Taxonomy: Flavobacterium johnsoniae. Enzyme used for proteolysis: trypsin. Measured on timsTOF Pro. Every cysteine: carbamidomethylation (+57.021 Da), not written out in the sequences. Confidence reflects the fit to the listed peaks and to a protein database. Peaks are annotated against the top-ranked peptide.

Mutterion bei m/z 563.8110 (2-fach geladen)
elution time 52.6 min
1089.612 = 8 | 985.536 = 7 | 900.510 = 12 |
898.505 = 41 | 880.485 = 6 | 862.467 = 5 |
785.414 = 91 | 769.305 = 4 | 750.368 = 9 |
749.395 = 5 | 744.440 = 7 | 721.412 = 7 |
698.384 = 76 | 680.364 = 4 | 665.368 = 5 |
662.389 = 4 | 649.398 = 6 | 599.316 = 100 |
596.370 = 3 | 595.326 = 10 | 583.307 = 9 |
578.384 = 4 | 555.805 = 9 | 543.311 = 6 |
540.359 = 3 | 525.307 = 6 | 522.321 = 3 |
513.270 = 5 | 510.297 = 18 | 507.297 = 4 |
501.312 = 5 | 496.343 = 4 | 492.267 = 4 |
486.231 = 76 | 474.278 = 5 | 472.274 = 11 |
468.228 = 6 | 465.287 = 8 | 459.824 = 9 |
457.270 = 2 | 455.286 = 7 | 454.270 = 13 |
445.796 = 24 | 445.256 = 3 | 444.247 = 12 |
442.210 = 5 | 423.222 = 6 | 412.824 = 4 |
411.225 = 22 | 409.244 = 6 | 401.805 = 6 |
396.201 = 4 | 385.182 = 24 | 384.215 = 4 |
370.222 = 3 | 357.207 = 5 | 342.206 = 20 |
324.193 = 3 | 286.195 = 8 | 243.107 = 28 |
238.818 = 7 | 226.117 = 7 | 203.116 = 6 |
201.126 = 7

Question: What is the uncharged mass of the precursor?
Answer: (m/z − 1.00728) × 2 = 1125.607 Da.

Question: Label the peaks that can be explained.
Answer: 243.107 -> y2 +SH; 385.182 -> y4 +AA; 486.231 -> y5 +T; 599.316 -> y6 +L; 698.384 -> y7 +V; 785.414 -> y8 +S; 898.505 -> y9 +L; 342.206 -> b3 +DLL; 468.228 -> y5-H2O; 680.364 -> y7-H2O; 880.485 -> y9-H2O; 324.193 -> b3-H2O; 411.225 -> b4-H2O; 510.297 -> b5-H2O; 201.126 -> a2

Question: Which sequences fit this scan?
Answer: DLLSVLTAASH
Certainty: secure, 99%

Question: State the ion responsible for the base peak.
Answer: The peak at m/z 599.316 is y6: the last 6 residues (LTAASH), charge 1+.

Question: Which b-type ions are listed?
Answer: b3.